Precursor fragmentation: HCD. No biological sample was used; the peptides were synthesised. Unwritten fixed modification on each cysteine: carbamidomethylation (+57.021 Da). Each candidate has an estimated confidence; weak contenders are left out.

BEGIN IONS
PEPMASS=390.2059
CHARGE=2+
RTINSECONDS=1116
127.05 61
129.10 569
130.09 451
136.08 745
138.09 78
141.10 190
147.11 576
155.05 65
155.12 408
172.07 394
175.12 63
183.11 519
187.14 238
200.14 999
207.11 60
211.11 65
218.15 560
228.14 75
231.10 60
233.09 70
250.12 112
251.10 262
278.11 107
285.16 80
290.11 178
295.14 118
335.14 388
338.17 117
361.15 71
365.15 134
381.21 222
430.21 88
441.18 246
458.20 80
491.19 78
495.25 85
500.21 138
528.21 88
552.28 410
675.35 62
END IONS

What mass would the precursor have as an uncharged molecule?
778.397 Da. Working: subtract the proton mass 1.00728 from the m/z, then multiply by 2.

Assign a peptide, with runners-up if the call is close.
NLGNYAK, almost certain, 98%

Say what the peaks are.
147.11,y1
218.15,y2
381.21,y3
495.25,y4
552.28,y5
228.14,b2
285.16,b3
129.10,y1-H2O
130.09,y1-NH3
211.11,b2-NH3
200.14,a2
172.07,internal GN
250.12,internal NY-CO
278.11,internal NY
335.14,internal GNY
136.08,Imm-Y

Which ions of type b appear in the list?
b2 and b3.

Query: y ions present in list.
y1, y2, y3, y4 and y5.

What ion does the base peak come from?
Identity of m/z 200.14: a2 - the first 2 residues (NL), charge 1+, minus CO.

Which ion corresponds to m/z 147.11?
The peak at m/z 147.11 is the ion y1, which here means the last residue (K), charge 1+.